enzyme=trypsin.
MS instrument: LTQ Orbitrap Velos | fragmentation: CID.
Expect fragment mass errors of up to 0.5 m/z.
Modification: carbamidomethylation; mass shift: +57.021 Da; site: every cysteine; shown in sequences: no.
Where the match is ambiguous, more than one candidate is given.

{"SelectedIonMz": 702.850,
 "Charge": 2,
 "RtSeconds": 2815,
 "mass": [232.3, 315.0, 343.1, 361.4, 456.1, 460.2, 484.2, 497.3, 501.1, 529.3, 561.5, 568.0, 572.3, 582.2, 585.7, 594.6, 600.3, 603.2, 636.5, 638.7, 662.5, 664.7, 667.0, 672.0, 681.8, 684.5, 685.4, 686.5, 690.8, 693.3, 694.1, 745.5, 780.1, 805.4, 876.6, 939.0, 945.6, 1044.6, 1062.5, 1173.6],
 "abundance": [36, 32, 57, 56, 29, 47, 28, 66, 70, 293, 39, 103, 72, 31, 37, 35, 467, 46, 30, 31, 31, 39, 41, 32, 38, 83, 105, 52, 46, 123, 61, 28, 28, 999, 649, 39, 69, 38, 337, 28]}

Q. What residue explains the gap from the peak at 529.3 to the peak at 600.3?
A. gap=71.0; residue=alanine (A); residue mass=71.0

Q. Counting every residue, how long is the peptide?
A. 13 residues.

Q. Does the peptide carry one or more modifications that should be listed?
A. Yes; methylation on E4.

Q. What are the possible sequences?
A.
* GAAE(me)WAPFTVEGR [fairly high]

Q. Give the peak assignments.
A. 805.4: y7+, 876.6: y8+, 600.3: b6+, 1062.5: y9+, 529.3: b5+, 572.3: a6+, 501.1: a5+, 945.6: b9+, 361.4: y3+, 460.2: y4+, 561.5: y5+, 232.3: y2+, 582.2: b6-H2O+, 1173.6: b11+

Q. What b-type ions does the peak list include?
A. b5, b6, b9 and b11.

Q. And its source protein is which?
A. DNA damage-binding protein 1 (BN1708_010423, A0A0G4KS87), residues 460 to 472 (shared; other genes: 3).

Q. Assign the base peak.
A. The annotation at m/z 805.4 is y7+, which stands for the last 7 residues (PFTVEGR), charge 1+.